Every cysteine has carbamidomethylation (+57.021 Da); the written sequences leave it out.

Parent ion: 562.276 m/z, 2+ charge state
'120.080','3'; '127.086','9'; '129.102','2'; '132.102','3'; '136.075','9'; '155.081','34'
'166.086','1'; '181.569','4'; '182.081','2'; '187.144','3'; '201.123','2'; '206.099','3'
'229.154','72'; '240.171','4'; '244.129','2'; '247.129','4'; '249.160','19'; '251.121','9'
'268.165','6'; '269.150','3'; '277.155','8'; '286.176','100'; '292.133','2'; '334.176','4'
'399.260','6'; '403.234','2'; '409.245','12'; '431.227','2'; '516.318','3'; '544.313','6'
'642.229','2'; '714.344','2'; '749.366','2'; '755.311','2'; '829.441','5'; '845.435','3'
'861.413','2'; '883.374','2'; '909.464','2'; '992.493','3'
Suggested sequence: MFDKNLQDL
Probability correct: 0.80
Precursor neutral mass: 1122.537 Da
Interpreted peaks:
132.102	y(1) +L
247.129	y(2) +D
845.435	y(7)
992.493	y(8) +F
749.366	b(6)
251.121	a(2)
120.080	immonium F

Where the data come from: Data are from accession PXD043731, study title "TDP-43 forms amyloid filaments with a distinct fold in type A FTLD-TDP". The sample was obtained from Homo sapiens. Proteolysis: chymotrypsin. MS instrument: Orbitrap Eclipse | fragmentation: HCD.